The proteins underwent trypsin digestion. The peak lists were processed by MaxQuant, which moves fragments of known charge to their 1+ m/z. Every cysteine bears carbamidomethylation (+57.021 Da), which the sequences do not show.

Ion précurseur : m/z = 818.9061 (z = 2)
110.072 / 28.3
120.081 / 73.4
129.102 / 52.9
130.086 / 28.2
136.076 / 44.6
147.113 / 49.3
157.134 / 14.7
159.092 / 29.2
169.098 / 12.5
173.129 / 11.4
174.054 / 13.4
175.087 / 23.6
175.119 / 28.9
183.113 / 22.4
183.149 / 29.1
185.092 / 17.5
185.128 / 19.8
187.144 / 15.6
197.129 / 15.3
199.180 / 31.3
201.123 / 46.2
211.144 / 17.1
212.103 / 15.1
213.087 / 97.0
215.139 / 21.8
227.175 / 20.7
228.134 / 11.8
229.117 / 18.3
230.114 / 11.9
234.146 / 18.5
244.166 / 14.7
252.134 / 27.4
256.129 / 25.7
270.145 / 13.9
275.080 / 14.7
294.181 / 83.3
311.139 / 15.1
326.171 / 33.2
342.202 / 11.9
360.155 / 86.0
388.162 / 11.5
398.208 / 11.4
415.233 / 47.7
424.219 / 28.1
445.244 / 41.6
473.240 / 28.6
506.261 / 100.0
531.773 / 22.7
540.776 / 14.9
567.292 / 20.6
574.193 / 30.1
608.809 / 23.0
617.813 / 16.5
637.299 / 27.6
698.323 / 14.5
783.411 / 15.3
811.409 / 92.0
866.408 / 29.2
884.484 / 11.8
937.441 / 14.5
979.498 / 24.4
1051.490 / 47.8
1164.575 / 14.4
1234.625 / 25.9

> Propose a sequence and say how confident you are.
LPDFLNATQMPDFK
Certainty: 0.99
Could also be: nothing close

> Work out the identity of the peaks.
506.261 = y4, 360.155 = PDF internal, 294.181 = y2, 120.081 = imm. F, 129.102 = y1-H2O, 147.113 = y1, 1051.490 = y9, 445.244 = a4, 326.171 = b3, 866.408 = y7, 183.149 = a2, 473.240 = b4, 130.086 = y1-NH3, 637.299 = y5, 211.144 = b2, 937.441 = y8, 1164.575 = y10

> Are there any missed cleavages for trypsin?
No missed cleavages.